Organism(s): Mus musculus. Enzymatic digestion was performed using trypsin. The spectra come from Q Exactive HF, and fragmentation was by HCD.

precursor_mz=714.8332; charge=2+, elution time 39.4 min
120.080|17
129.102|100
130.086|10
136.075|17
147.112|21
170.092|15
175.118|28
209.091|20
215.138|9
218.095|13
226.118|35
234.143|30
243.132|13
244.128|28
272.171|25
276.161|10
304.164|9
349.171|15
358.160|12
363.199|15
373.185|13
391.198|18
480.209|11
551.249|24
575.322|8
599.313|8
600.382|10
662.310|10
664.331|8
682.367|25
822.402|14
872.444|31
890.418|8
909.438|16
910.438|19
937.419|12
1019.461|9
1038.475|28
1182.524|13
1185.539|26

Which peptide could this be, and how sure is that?
DKFTDSAIAMN(+0.98)SK 0.99

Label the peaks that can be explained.
y1 (147.112); y2 (234.143); y3 (349.171); y4 (480.209); y5 (551.249); y6 (664.331); y8 (822.402); y9 (937.419); y10 (1038.475); y11 (1185.539); b2 (244.128); b3 (391.198); y1-H2O (129.102); y1-NH3 (130.086); b2-H2O (226.118); b3-H2O (373.185); a3 (363.199); imm(F) (120.080)

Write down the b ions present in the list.
b2 and b3.

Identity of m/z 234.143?
m/z: 234.143 | Ion: y2 | Description: the last 2 residues (SK), charge 1+